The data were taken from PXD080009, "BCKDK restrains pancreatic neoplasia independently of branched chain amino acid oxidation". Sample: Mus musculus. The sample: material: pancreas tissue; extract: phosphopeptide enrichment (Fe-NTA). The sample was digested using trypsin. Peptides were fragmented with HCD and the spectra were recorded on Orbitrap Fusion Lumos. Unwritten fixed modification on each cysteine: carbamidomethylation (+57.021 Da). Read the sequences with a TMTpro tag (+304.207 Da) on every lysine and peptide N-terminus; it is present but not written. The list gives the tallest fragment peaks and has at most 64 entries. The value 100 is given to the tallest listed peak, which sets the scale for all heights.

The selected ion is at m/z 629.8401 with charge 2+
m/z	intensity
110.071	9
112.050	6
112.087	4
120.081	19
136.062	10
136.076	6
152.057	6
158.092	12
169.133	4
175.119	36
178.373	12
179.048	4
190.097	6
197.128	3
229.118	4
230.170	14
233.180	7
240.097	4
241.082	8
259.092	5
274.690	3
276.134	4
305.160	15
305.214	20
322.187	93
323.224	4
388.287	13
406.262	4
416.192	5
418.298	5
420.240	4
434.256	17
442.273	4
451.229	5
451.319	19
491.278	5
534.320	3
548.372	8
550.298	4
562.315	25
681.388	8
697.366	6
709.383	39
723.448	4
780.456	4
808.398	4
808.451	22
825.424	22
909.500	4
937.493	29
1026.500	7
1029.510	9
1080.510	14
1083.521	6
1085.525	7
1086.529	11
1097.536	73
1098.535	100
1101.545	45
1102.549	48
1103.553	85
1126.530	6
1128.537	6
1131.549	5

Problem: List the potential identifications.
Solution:
1. EQFVEFR (high)

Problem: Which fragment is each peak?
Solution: y2 at 322.19; b3 at 709.38; y1 at 175.12; b5 at 937.49; b2 at 562.32; b4 at 808.45; y6 at 825.42; whole tag at 305.21; F immonium at 120.08; b1 at 434.26; y2-17 at 305.16; y1-17 at 158.09; a3 at 681.39; y5 at 697.37; y3 at 451.23; a5 at 909.50; a4 at 780.46; y6-17 at 808.40; R-17 immonium at 112.09; a1 at 406.26; y4 at 550.30; a2 at 534.32